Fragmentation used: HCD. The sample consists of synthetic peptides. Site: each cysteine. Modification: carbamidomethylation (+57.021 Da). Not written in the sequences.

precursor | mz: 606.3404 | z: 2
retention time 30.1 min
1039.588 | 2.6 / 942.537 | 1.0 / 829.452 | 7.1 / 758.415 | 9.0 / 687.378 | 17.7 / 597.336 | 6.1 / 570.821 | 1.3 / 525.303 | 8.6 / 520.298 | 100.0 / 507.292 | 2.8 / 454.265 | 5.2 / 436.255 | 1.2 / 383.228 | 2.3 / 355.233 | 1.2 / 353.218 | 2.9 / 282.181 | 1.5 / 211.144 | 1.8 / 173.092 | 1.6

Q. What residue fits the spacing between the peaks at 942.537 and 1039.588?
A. Gap: 97.051 | Match: proline (P) | Residue mass: 97.053

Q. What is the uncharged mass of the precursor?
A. First m/z − 1.00728, then × 2: 1210.666 Da.

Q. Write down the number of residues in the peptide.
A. Peptide length = 13 residues.

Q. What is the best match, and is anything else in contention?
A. ATPLAAPAGSLSR - confident, 99%

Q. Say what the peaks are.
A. 173.092 b2+, 211.144 internal PL, 282.181 internal PLA, 353.218 internal PLAA, 355.233 a4+, 383.228 b4+, 436.255 b5-H2O+, 454.265 b5+, 507.292 b6-H2O+, 520.298 y11++, 525.303 b6+, 570.821 y12++, 597.336 p-H2O++, 687.378 y7+, 758.415 y8+, 829.452 y9+, 942.537 y10+, 1039.588 y11+

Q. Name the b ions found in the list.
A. b2, b4, b5 and b6.

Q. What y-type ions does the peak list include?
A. y7, y8, y9, y10, y11 and y12.